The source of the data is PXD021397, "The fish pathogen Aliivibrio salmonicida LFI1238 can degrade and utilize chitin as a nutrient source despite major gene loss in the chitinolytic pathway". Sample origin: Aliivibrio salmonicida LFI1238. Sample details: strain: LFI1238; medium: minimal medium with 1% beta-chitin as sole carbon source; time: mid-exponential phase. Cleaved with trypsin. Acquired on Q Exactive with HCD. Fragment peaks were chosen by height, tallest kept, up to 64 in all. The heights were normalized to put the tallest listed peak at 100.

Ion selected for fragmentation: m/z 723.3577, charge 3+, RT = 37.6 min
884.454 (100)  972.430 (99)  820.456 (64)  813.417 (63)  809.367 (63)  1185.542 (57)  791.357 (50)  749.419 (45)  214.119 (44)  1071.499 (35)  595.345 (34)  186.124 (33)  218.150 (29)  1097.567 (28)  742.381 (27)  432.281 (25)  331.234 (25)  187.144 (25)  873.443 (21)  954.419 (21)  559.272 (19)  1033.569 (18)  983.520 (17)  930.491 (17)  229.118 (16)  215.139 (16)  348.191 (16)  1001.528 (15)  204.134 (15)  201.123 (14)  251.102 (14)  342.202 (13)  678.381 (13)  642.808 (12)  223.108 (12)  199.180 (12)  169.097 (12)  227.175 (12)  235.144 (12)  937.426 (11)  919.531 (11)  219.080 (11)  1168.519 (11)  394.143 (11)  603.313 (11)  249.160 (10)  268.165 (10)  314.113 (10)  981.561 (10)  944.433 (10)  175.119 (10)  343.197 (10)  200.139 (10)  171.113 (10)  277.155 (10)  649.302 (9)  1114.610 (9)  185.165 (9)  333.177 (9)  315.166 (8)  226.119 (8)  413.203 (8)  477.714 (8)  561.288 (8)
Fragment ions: 218.150: y2; 331.234: y3; 432.281: y4; 595.345: y5; 742.381: y6; 813.417: y7; 884.454: y8; 983.520: y9; 1097.567: y10; 343.197: b3; 559.272: b5; 809.367: b7; 972.430: b8; 1071.499: b9; 1185.542: b10; 642.808: b11(2+); 200.139: y2-H2O; 201.123: y2-NH3; 678.381: y6-CH4SO; 749.419: y7-CH4SO; 820.456: y8-CH4SO; 919.531: y9-CH4SO; 1033.569: y10-CH4SO; 791.357: b7-H2O; 954.419: b8-H2O; 477.714: b8-H2O(2+); 1168.519: b10-NH3; 944.433: a8; 171.113: VA internal; 186.124: VN-CO internal; 187.144: TL-CO internal; 214.119: VN internal; 215.139: TL internal; 219.080: AM[Oxidation] internal; 223.108: YS-CO internal; 251.102: YS internal
Sequence: KVDTDYSYVNVAAM[Oxidation]YTLAK
Match probability: 0.99
Modified residues: oxidation on M14; Elemental formula: C97H150N22O32S; Calculated monoisotopic mass: 2167.0507 Da; Mass error: +0.3 ppm; Intensity explained: 77%; Cleavages seen: 13 of 18; Protein match: Outer membrane protein (VSAL_I1132, B6EJ86); Neutral mass: 2167.051 Da